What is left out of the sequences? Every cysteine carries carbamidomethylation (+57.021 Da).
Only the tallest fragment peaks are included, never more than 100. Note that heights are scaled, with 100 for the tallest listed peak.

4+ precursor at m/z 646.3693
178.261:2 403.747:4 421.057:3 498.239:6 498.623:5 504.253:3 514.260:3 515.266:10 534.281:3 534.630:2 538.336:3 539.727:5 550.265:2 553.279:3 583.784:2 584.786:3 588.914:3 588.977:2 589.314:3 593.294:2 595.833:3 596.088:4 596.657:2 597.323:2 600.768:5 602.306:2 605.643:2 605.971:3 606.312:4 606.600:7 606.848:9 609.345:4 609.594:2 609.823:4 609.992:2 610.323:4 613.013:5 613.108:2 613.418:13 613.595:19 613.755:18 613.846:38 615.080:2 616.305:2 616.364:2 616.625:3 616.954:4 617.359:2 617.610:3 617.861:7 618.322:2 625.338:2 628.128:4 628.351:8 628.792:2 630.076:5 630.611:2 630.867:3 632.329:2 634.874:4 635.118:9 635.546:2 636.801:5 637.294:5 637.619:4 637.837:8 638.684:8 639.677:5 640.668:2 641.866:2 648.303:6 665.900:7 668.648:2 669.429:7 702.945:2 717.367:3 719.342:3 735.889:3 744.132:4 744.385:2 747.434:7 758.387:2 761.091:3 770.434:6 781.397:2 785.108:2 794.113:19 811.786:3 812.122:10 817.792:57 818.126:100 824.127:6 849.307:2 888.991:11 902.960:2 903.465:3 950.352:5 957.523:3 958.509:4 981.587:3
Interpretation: DKKRVKPEIHVYPADHPKAVAAL
Est. probability: 90%
Mods: none | Elemental formula: C118H192N34O31 | Theoretical neutral mass: 2581.4493 Da | Precursor error: -0.5 ppm | Matched intensity: 43% | Cleavages seen: 11 of 22 | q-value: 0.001 | Residues whose order the peaks leave open: K2-K6, P7-E8, I9-H10, P13-D15, P17-V20
Fragment ions: b22+++ 13C = 818.126, b22+++ = 817.792, b21+++ = 794.113, b15++ = 888.991, b16+++ = 638.684, b11++ = 665.900, y22++++ 13C = 617.861, y7 = 669.429, b12++ = 747.434, b20+++ = 770.434, b12+++ = 498.623, y17+++ 13C = 610.323, y8++ = 403.747, y14-H2O++ = 735.889, b16++ = 957.523, b8 = 981.587, internal-PKAVAA = 538.336, y22++++ = 617.610, y15+++ = 534.630, precursor-H2O++++ = 641.866, y12-NH3++ = 618.322, b10++ = 616.364, y17+++ = 609.992

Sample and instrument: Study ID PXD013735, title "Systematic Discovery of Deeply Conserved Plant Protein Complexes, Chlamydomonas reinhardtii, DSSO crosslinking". Biological source: Chlamydomonas reinhardtii. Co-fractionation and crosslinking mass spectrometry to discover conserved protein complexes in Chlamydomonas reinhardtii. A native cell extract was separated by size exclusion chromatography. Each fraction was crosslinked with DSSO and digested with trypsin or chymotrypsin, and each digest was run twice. Recorded for this sample: run type: fraction series; strain: UTEX 90; material: whole-cell native extract; treatment: DSSO crosslinking (0.5 mM, 1 hour); extract: size exclusion chromatography fraction of native extract; fraction: SEC fraction 15. Digestion: chymotrypsin. Instrument: Orbitrap Fusion Lumos (fragmentation by CID).